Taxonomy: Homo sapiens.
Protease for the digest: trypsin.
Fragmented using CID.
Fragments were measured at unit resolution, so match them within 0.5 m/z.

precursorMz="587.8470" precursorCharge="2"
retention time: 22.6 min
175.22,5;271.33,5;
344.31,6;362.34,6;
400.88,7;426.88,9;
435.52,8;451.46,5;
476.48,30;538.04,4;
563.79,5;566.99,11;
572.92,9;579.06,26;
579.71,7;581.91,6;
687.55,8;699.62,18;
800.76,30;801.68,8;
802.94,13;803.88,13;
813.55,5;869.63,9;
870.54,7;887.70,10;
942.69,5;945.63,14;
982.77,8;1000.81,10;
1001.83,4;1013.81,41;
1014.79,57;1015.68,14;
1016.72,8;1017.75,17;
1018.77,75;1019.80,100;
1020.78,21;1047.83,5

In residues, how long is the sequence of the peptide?
The peptide is 8 residues long.

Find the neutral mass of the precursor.
The neutral mass is 1173.679 Da, from (m/z − 1.00728) × 2.

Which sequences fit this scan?
[+304.2071]-GNPNLSLR (prob. 99%)

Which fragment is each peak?
y1 175.22
y6 699.62
y7 813.55
b1 362.34
b2 476.48
b4 687.55
b5 800.76
b6 887.70
b7 1000.81
y2-NH3 271.33
b6-H2O 869.63
b7-H2O 982.77
precursor-H2O 2+ 579.06
b5 isotope 801.68
b7 isotope 1001.83